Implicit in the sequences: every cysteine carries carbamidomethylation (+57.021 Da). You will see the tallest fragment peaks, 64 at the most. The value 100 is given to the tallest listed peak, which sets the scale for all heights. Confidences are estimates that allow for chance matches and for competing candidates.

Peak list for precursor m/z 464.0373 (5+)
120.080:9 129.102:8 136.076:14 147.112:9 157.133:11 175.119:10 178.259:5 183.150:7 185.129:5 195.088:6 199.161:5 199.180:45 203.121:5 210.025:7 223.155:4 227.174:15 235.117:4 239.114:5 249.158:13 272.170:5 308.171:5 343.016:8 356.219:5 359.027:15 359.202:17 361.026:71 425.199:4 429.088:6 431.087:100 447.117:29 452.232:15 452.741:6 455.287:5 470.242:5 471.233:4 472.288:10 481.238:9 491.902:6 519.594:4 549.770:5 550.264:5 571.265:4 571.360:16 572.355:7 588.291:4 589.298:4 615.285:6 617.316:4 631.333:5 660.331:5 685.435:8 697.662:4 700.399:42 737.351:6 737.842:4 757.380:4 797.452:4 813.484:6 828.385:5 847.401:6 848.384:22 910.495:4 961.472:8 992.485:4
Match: LLALGHHTPFMHLGMAHNYR
ID confidence: confident, 99%
Elemental formula: C105H158N32O24S2; Error: -2.9 ppm; Bonds covered: 10 of 19; From protein: Alpha-aminoadipic semialdehyde synthase, mitochondrial (Aass, Q99K67); Residues: 170-189; Neutral mass: 2315.150 Da
Identified fragments:
199.180	a2
848.384	y7
452.232	y3
227.174	b2
136.076	imm Y
175.119	y1
120.080	imm F
481.238	y8++
961.472	y8
491.902	y12+++
737.351	y12++
847.401	y14-H2O++
615.285	y10++
308.171	int. LGH
549.770	y9++
660.331	y5
571.265	y14+++

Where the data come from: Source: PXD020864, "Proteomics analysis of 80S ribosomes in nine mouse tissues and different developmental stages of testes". The sample was sourced from Mus musculus. 80S monosomes isolated; proteins extracted in urea buffer, trypsin digested, desalted on tC18 Sep-Pak; nanoLC (Easy-nLC 1200, PepMap C18 trap and 25 cm analytical column) coupled to Orbitrap Fusion Lumos. Recorded for this sample: material: liver; time: adult; extract: 80S ribosome (monosome) proteins. Digested with trypsin. Instrument and fragmentation method: Orbitrap Fusion Lumos, HCD.